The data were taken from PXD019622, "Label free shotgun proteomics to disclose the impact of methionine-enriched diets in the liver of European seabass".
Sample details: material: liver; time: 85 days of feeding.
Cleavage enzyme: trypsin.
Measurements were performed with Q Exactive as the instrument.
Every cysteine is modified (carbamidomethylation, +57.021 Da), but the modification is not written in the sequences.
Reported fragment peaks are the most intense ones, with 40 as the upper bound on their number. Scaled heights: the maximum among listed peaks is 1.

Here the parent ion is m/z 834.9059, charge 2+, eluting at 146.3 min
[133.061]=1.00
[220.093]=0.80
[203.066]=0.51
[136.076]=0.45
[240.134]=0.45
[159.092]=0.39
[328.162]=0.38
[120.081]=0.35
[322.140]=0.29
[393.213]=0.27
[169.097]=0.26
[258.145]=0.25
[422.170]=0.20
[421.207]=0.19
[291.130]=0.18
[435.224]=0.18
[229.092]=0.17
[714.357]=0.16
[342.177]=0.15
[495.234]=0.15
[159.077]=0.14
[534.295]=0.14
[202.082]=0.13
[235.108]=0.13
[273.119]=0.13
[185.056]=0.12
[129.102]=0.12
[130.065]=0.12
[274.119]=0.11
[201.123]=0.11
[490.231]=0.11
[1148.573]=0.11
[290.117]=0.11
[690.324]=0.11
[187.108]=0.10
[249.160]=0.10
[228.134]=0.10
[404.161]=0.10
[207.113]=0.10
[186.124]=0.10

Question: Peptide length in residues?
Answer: 15 residues long.

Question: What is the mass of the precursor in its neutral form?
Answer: The calculation (m/z − 1.00728) × 2 returns 1667.797 Da.

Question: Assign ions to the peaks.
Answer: 133.061 -> y1 | 220.093 -> y2 | 291.130 -> y3 | 422.170 -> y4 | 187.108 -> b2 | 258.145 -> b3 | 421.207 -> b4 | 534.295 -> b5 | 1148.573 -> b10 | 202.082 -> y2-H2O | 203.066 -> y2-NH3 | 273.119 -> y3-H2O | 404.161 -> y4-H2O | 169.097 -> b2-H2O | 240.134 -> b3-H2O | 393.213 -> a4 | 159.077 -> int SA | 201.123 -> int IS | 207.113 -> int AY-CO | 228.134 -> int IN | 229.092 -> int NN | 235.108 -> int AY | 274.119 -> int SW | 290.117 -> int MAS | 322.140 -> int SAY | 328.162 -> int NNV | 342.177 -> int INN | 435.224 -> int SAYI | 136.076 -> Y immonium | 159.092 -> W immonium

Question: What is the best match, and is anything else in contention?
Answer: VSAYISWINNVMASN
Posterior probability: 0.99

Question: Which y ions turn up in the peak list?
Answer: y1, y2, y3 and y4.

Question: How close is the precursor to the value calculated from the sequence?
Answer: From the calculated m/z, 834.9061, an error of -0.3 ppm follows.

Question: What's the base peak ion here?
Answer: It is y1 at m/z 133.061: the last residue (N), charge 1+.

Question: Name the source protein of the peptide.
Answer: pancreatic elastase II (A0A8C4GJ09), residues 330 to 344; number of other genes with the same peptide: 1.